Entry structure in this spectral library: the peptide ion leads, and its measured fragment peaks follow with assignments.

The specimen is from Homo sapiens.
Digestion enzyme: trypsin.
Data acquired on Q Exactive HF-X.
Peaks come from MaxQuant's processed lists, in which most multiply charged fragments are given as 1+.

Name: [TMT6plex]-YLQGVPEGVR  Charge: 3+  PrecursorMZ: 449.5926
100.112 | 4
101.071 | 14 [imm Q]
102.055 | 3 [imm E]
110.071 | 47
112.087 | 7 [imm R-NH3]
112.112 | 13
113.116 | 42
115.087 | 5
116.071 | 5
120.081 | 37
136.076 | 18 [imm Y]
155.126 | 4
157.098 | 3
157.109 | 2 [y1-H2O]
158.093 | 17 [y1-NH3]
165.103 | 6
173.150 | 4
175.119 | 71 [y1]
176.160 | 2
186.153 | 3
187.072 | 2
188.160 | 3
199.108 | 11
216.155 | 10
227.103 | 10
230.171 | 100 [intact tag]
240.135 | 2
248.181 | 7
259.108 | 3
276.135 | 7
284.125 | 13 [internal-PEG]
286.152 | 5
288.204 | 5
301.245 | 4
313.244 | 5
314.183 | 6 [y3-NH3]
315.261 | 5
330.271 | 4
331.209 | 31 [y3]
338.028 | 4
355.198 | 7
358.230 | 5
365.239 | 14 [a1]
376.277 | 19
383.193 | 5 [internal-GVPE]
386.262 | 3
393.234 | 48 [b1]
394.090 | 7
415.210 | 5
416.194 | 3
433.220 | 5
443.226 | 3 [y4-NH3]
457.334 | 5
458.282 | 22
460.252 | 20 [y4]
473.257 | 19
478.324 | 7 [a2]
489.361 | 3
506.319 | 42 [b2]
523.345 | 19
539.294 | 4 [y5-H2O]
540.279 | 6 [y5-NH3]
544.294 | 18
546.386 | 3
547.386 | 5
557.306 | 96 [y5]
561.321 | 8
567.347 | 7
577.319 | 3
595.342 | 4
606.383 | 8 [a3]
609.940 | 3
618.382 | 4
630.359 | 2
634.378 | 41 [b3]
644.358 | 11
658.503 | 2
660.473 | 3
663.405 | 5 [a4]
672.353 | 38
674.373 | 2 [b4-NH3]
685.502 | 11
687.389 | 2
687.504 | 6
691.399 | 62 [b4]
713.394 | 2 [y7]
762.474 | 4
785.436 | 2
857.604 | 4
864.612 | 2
952.598 | 3
963.604 | 3
1017.729 | 7
1037.721 | 3
1051.740 | 14
1078.630 | 3
1192.845 | 31
1206.860 | 23
1214.695 | 5
1346.964 | 40
Confidence: very strong, 99%

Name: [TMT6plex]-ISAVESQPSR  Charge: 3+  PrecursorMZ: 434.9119
101.071 | 8 [imm Q]
102.055 | 27 [imm E]
105.066 | 7
110.071 | 7
112.087 | 6 [imm R-NH3]
113.071 | 2
115.087 | 3
116.071 | 6
120.081 | 6
136.076 | 9
153.066 | 2
157.098 | 2 [internal-PS-CO]
157.109 | 2 [y1-H2O]
157.126 | 3
158.093 | 10 [y1-NH3]
171.077 | 4
173.150 | 3
175.119 | 55 [y1]
176.160 | 3
180.106 | 6 [y3^2]
181.061 | 6
181.098 | 2
184.108 | 2
185.093 | 4 [internal-PS]
186.153 | 3
188.160 | 3
198.088 | 5 [internal-SQ-H2O]
199.072 | 6
201.124 | 2
202.119 | 3
215.185 | 3
215.195 | 3
216.098 | 8 [internal-SQ]
229.167 | 2
230.171 | 64 [intact tag]
235.131 | 3 [y4-H2O^2]
245.125 | 8 [y2-NH3]
248.181 | 5
262.152 | 10 [y2]
299.172 | 3
309.120 | 3
311.183 | 3
313.244 | 2
315.260 | 10 [a1]
324.167 | 2
341.194 | 6 [y3-H2O]
342.178 | 23 [y3-NH3]
343.255 | 20 [b1]
359.205 | 63 [y3]
375.254 | 3
376.277 | 19
386.261 | 4
387.250 | 4
388.241 | 4
400.278 | 5
402.292 | 4 [a2]
412.277 | 9 [b2-H2O]
430.287 | 50 [b2]
469.253 | 3 [y4-H2O]
470.236 | 9 [y4-NH3]
471.313 | 4
473.330 | 27 [a3]
475.346 | 5
478.288 | 6
483.314 | 11 [b3-H2O]
487.263 | 5 [y4]
488.312 | 3
501.325 | 100 [b3]
515.351 | 5
532.379 | 13
550.833 | 2
564.835 | 2
572.398 | 7 [a4]
573.377 | 3
573.847 | 7
574.297 | 25 [y5]
574.888 | 3
600.394 | 36 [b4]
604.388 | 2
620.367 | 2
641.352 | 3
645.463 | 14
659.358 | 10
661.430 | 5
685.329 | 8 [y6-H2O]
701.443 | 2 [a5]
703.339 | 12 [y6]
729.436 | 12 [b5]
790.520 | 5
798.457 | 2 [b6-H2O]
905.530 | 15
933.526 | 13
992.541 | 2
1004.597 | 6
1115.628 | 2
1144.637 | 5
1146.763 | 3
1147.650 | 6
1148.697 | 4
1303.816 | 11
Confidence: very strong, 99%

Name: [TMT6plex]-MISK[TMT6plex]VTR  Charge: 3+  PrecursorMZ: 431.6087
101.071 | 4
102.055 | 4
104.053 | 2 [imm M]
110.072 | 23
112.087 | 10 [imm R-NH3]
113.071 | 3
115.087 | 6
116.071 | 11
120.081 | 8
134.076 | 3
136.076 | 17
156.124 | 3
157.109 | 3 [y1-H2O]
158.093 | 18 [y1-NH3]
158.137 | 2
169.134 | 2
173.129 | 4
173.150 | 7
175.119 | 79 [y1]
176.160 | 4
177.124 | 2
186.153 | 5
188.160 | 6
197.129 | 3
199.072 | 4
201.124 | 3
214.299 | 4
214.307 | 3
216.098 | 7
229.168 | 3
230.171 | 94 [intact tag]
247.197 | 4
248.181 | 14
249.160 | 3
259.141 | 3 [y2-NH3]
273.213 | 3
276.167 | 3 [y2]
280.221 | 3
289.208 | 7
313.245 | 3
315.260 | 6
317.203 | 4
330.271 | 3
333.221 | 7
343.255 | 11
349.244 | 4
361.211 | 11 [b1]
375.236 | 5 [y3]
376.277 | 10
377.240 | 9
386.261 | 5
409.764 | 3
445.262 | 9
448.276 | 2
456.339 | 3
457.342 | 6
473.330 | 3
474.295 | 6 [b2]
513.254 | 3
517.300 | 4
520.299 | 3
532.378 | 3
557.388 | 3
558.389 | 8
559.340 | 3
578.355 | 3
676.319 | 3
688.436 | 4
690.404 | 3
698.912 | 2
704.421 | 4
705.420 | 13
707.429 | 14
802.502 | 2 [y5-NH3]
815.540 | 4
819.526 | 7 [y5]
890.592 | 13 [a4]
891.521 | 8
918.587 | 39 [b4]
932.612 | 10 [y6]
962.585 | 4
966.557 | 2
976.563 | 3
978.563 | 11
982.583 | 9
984.578 | 9
989.661 | 12 [a5]
1017.656 | 10 [b5]
1063.652 | 10
1090.709 | 4
1120.673 | 12
1134.688 | 33
1137.696 | 83
1248.785 | 6
1274.804 | 5
1292.815 | 100 [prec]
1550.935 | 3
1567.825 | 3
1567.937 | 3
1569.946 | 4
Confidence: very strong, 98%

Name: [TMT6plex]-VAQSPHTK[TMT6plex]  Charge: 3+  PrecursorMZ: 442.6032
101.071 | 10 [imm Q]
102.055 | 13
104.053 | 24
110.071 | 100 [imm H]
112.087 | 10
113.071 | 2
115.087 | 7
116.071 | 5
120.081 | 5
133.086 | 3
136.076 | 8
143.118 | 2
149.045 | 16
155.082 | 3
155.126 | 2
156.123 | 2
157.098 | 2
158.093 | 12
166.050 | 2
166.062 | 7
167.056 | 29
173.092 | 3
173.150 | 5
175.119 | 48
186.153 | 3
188.074 | 4
197.129 | 4
200.103 | 2
207.088 | 4
207.125 | 6
215.140 | 4
221.085 | 36
223.156 | 5
229.167 | 4
230.171 | 80 [intact tag]
231.098 | 4
233.096 | 6
235.119 | 14
239.096 | 78
241.082 | 5
247.197 | 3
248.182 | 5
251.150 | 5
280.221 | 5
285.010 | 9
299.062 | 20
299.182 | 5 [y3-NH3^2]
300.167 | 4
301.244 | 8 [a1]
307.695 | 8 [y3^2]
329.239 | 15 [b1]
347.217 | 5 [y4-H2O^2]
355.071 | 6
365.251 | 4
365.753 | 24
375.200 | 7
376.276 | 35 [y1]
379.750 | 6
380.256 | 7
382.234 | 7
400.276 | 23 [b2]
417.302 | 9
423.241 | 9
433.247 | 4
449.304 | 5
459.314 | 6 [y2-H2O]
462.272 | 5
476.270 | 8
477.324 | 68 [y2]
487.307 | 6
500.340 | 4 [a3]
501.204 | 5
508.807 | 9
515.352 | 3
517.833 | 5
528.336 | 43 [b3]
539.339 | 6
557.317 | 8
565.829 | 29
571.313 | 3
584.803 | 7
596.374 | 15 [y3-H2O]
597.358 | 10 [b4-H2O]
614.384 | 14 [y3]
615.367 | 40 [b4]
634.358 | 11
690.897 | 3
711.437 | 6 [y4]
712.425 | 3 [b5]
739.300 | 4
759.505 | 2
821.485 | 9
975.530 | 4
1123.613 | 4
1150.573 | 3
1170.604 | 29
1172.737 | 15
1307.786 | 11
1325.725 | 38
1325.792 | 6 [prec]
Confidence: very strong, 99%